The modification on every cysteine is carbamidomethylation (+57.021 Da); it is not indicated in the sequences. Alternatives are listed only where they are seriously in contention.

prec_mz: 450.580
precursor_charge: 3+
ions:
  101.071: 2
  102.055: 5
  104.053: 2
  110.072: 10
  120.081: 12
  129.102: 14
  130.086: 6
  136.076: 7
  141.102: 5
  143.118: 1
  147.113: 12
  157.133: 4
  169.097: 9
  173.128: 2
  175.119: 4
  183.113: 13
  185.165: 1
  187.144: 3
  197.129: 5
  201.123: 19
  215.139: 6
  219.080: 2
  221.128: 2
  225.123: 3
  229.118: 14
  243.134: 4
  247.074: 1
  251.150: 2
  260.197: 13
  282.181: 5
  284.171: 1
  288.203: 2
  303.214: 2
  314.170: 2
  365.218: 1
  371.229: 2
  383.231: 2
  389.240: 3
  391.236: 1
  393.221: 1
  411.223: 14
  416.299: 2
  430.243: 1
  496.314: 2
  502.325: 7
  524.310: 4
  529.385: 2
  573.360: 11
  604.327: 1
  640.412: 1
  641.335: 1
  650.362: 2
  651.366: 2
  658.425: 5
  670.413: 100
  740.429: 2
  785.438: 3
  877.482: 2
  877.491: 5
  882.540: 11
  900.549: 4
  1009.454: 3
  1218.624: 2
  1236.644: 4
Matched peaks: 147.113 y1 +K | 284.171 y2 +H | 740.429 y6 | 877.491 y7 +H | 1236.644 y10 +DML | 229.118 b2 +LD | 129.102 y1-H2O | 130.086 y1-NH3 | 430.243 y7-H2O++ | 1218.624 y10-H2O | 201.123 a2 | 102.055 E immonium | 104.053 M immonium | 110.072 H immonium
First choice: LDMLHETILHK
P(correct): 99%
Modified residues: none | Calculated monoisotopic mass: 1348.7173 Da | From protein: Eukaryotic translation initiation factor 4 gamma 2 (NEMVEDRAFT_v1g218869, A7SX49) | Protein's organism: Nematostella vectensis | Neutral mass: 1348.718 Da

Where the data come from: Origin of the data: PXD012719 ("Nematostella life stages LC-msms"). Source organism: Nematostella vectensis. The protease used was trypsin. MS used: Q Exactive. The peak lists were processed by MaxQuant, which moves fragments of known charge to their 1+ m/z.